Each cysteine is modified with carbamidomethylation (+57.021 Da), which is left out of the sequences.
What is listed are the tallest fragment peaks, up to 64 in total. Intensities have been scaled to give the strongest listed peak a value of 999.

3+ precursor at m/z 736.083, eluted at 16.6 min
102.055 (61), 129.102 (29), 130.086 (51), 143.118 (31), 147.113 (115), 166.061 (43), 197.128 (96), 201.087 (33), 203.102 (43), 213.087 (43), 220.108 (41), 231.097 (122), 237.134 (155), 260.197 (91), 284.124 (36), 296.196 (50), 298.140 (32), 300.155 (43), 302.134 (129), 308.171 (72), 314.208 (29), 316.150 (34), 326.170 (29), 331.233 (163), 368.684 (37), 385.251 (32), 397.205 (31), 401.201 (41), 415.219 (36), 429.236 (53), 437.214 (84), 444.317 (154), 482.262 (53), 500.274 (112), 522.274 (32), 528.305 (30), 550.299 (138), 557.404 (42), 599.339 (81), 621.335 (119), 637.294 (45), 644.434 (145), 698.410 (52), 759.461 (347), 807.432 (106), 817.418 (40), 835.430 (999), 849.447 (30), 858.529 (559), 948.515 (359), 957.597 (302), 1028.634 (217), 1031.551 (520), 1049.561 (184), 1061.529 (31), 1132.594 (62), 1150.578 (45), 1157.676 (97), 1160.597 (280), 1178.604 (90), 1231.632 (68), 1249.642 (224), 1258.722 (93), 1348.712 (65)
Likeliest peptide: VHAELADVLTEAVVDSILAIK (0.99)
Mods: none
Elemental formula: C99H168N24O32
Cleavages seen: 19 of 20
Observed mass: 2205.227 Da
Annotated peaks:
mz,ion
835.430,b8
858.529,y8
1031.551,b10-H2O
948.515,b9
759.461,y7
957.597,y9
1160.597,b11-H2O
1249.642,b12
1028.634,y10
1049.561,b10
331.233,y3
237.134,b2
444.317,y4
644.434,y6
550.299,b5
302.134,int. TEA
231.097,int. TE
621.335,b6
147.113,y1
807.432,a8
1157.676,y11
1258.722,y12
260.197,y2
1178.604,b11
437.214,b4
308.171,b3
1231.632,b12-H2O
1348.712,b13
102.055,imm E
429.236,int. DVLT
130.086,y1-NH3
213.087,int. TE-H2O
203.102,int. TE-CO
300.155,int. LAD
557.404,y5
401.201,int. TEAV
817.418,b8-H2O
368.684,b7 2+
284.124,int. TEA-H2O
415.219,int. LTEA
316.150,int. DSI
201.087,int. AE
298.140,int. DSI-H2O
314.208,y3-NH3
129.102,y1-H2O

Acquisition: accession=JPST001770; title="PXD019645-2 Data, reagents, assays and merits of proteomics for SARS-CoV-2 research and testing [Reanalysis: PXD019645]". Peptides were produced with trypsin as the protease. The instrument was Orbitrap Fusion Lumos.